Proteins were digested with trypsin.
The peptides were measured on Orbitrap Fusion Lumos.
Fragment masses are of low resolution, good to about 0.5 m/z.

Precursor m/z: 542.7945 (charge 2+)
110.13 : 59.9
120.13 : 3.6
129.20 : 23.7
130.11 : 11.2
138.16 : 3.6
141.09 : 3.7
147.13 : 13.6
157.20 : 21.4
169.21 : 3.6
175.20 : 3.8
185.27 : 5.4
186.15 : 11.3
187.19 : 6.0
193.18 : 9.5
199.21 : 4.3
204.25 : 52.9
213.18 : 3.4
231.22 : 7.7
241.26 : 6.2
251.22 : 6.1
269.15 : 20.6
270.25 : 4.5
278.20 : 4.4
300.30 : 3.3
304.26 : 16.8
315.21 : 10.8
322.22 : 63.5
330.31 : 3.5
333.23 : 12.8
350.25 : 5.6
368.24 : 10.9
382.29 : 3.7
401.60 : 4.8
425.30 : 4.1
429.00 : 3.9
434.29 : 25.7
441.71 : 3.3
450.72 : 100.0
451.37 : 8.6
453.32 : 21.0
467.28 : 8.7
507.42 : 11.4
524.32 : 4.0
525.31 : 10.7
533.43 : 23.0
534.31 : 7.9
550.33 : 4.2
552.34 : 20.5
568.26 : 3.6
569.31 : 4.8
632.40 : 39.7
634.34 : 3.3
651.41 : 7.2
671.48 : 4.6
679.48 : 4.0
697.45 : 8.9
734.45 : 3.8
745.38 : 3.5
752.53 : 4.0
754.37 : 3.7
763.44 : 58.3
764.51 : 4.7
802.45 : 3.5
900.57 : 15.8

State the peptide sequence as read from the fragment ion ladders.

Precursor neutral mass is 1083.574 Da (m/z 542.7945, charge state 2+).

In the y series, reading runs from the C-terminus and begins at water plus a proton (19.018):
y1 147.13: +128.11 = K/Q
y2 204.25: +57.12 = G
y3 333.23: +128.98 = E
y4 434.29: +101.06 = T
y5 533.43: +99.14 = V
y6 632.40: +98.97 = V
y7 763.44: +131.04 = M
y8 900.57: +137.13 = H
From the last y ion to the intact peptide (MH+): 184.01 = maybe A + L/I, or P + S; order not shown

Series: b; read from: N-terminus; start: a proton (1.007):
b2 185.27: +184.26 = maybe A + L/I, or P + S; order not shown
b3 322.22: +136.95 = H
b4 453.32: +131.10 = M
b5 552.34: +99.02 = V
b6 651.41: +99.07 = V
b7 752.53: +101.12 = T
(MH+ - H2O) less the final b ion: 314.04 = maybe K/Q + W; order not shown

Sequence with mass gaps: <gap 184.26>HMVVTEG(K/Q).

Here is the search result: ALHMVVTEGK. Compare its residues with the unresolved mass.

184.26 = AL (calculated 184.121)
The whole peptide comes to 1083.575 Da, against 1083.574 measured.

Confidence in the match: 99%
What each peak is: {"y8++": 450.72, "b3": 322.22, "immonium H": 110.13, "y7": 763.44, "y2": 204.25, "y6": 632.40, "y4": 434.29, "y1-H2O": 129.20, "y5": 533.43, "a2": 157.20, "b4": 453.32, "b5": 552.34, "b3-H2O": 304.26, "y8": 900.57, "y1": 147.13, "y3": 333.23, "y9++": 507.42, "y2-H2O": 186.15, "y3-H2O": 315.21, "b6": 651.41, "b2": 185.27, "y7 isotope": 764.51, "a4": 425.30, "b7": 752.53, "a5": 524.32, "b7-H2O": 734.45, "y7++": 382.29, "y7-H2O": 745.38}